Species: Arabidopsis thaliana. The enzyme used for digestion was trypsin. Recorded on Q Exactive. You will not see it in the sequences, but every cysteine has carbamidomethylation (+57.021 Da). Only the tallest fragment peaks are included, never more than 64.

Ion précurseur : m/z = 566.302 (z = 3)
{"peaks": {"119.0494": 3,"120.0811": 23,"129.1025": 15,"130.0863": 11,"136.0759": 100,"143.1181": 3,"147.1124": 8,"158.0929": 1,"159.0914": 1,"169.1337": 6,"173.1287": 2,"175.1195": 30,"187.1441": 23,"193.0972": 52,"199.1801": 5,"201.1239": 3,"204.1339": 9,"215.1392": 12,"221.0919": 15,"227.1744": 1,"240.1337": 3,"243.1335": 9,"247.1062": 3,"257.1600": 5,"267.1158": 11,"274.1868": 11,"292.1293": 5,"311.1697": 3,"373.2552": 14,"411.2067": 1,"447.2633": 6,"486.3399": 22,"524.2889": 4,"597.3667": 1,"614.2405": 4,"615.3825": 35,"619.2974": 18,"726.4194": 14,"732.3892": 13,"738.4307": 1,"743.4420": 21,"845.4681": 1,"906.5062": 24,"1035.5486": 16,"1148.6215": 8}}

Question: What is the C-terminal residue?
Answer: Arginine, i.e. R.

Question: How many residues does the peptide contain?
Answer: Its length is 15 residues.

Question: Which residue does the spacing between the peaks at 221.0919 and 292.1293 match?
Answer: It works out to 71.0374, which fits alanine (A) (residue mass 71.0371).

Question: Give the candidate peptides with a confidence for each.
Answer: GYAGSILEYQELVVR, 99%

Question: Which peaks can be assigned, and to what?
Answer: 175.12 [y1], 274.19 [y2], 373.26 [y3], 486.34 [y4], 615.38 [y5], 743.44 [y6], 906.51 [y7], 1035.55 [y8], 1148.62 [y9], 221.09 [b2], 292.13 [b3], 158.09 [y1-NH3], 257.16 [y2-NH3], 597.37 [y5-H2O], 726.42 [y6-NH3], 193.10 [a2], 173.13 [int SI-CO], 199.18 [int IL-CO], 201.12 [int SI], 215.14 [int LE-CO], 227.17 [int IL], 243.13 [int LE], 136.08 [imm(Y)]